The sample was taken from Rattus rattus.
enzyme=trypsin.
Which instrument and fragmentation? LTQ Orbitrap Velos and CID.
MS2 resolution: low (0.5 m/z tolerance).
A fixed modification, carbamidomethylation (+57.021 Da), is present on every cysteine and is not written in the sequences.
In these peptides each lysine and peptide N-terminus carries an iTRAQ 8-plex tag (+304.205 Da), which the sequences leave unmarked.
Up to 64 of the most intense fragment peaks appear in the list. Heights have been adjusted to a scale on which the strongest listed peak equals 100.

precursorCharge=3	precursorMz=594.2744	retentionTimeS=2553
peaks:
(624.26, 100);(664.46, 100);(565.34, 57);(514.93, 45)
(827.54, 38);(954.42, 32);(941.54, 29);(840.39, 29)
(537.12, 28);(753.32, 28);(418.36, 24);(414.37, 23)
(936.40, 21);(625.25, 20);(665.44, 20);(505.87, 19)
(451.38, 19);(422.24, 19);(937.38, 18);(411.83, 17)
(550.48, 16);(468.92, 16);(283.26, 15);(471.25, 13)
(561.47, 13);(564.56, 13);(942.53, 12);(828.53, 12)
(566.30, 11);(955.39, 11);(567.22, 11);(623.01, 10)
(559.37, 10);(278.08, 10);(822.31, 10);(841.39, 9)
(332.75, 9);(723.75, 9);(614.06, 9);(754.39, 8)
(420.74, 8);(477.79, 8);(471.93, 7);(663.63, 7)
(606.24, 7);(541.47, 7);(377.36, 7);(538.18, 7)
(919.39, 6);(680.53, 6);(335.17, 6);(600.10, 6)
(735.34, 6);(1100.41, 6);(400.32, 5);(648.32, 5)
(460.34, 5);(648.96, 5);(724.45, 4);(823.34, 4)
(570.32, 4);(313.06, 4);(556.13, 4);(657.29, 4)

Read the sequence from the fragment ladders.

The 3+ precursor at m/z 594.2744 corresponds to a neutral mass of 1779.801 Da.

The y ions, taken from the C-terminus, build up from water plus a proton (19.018):
y2 335.17: +316.15 = a gap that may be C(+57.02) + R (this step gives no order)
y3 422.24: +87.07 = S
y4 537.12: +114.88 = D
y5 624.26: +87.14 = S
y6 753.32: +129.06 = E
y7 840.39: +87.07 = S
y8 954.42: +114.03 = N
How far from the last y ion to MH+? 826.39 = residues left unassigned

b series, read from the N-terminus, starting from a proton (1.007):
b1 418.36: +417.35 = L/I with the terminal +304.21
b2 565.34: +146.98 = maybe F, or M(+15.99)
b3 664.46: +99.12 = V
b4 827.54: +163.08 = Y
b5 941.54: +114.00 = N

Together the steps give L<gap 146.98>VYNSESDS<gap 316.15>, with each open stretch written as its mass. Read L as L or I.

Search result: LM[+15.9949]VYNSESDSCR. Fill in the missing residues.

- M[+15.9949]: calculated 147.035, observed 146.98
- C[+57.0215]R: calculated 316.132, observed 316.15
Whole peptide: calculated 1779.807 Da, measured 1779.801.

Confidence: 99%
Peak annotations:
y2	335.17
y3	422.24
y4	537.12
y5	624.26
y6	753.32
y6 2+	377.36
y7	840.39
y7 2+	420.74
y8	954.42
y8 2+	477.79
y9 2+	559.37
b1	418.36
b2	565.34
b3	664.46
b4	827.54
b5	941.54
b6 2+	514.93
b8 2+	623.01
b9 2+	680.53
b10 2+	723.75
y5-H2O	606.24
y6-H2O	735.34
y7-H2O	822.31
y7-H2O 2+	411.83
y8-H2O	936.40
y8-H2O 2+	468.92
y9-NH3	1100.41
b6-H2O 2+	505.87
b7-H2O 2+	570.32
b8-H2O 2+	614.06
y4 iso1	538.18
b2 iso1	566.30
y5 iso1	625.25
b3 iso1	665.44
y6 iso1	754.39
b4 iso1	828.53
y7 iso1	841.39
b5 iso1	942.53
y8 iso1	955.39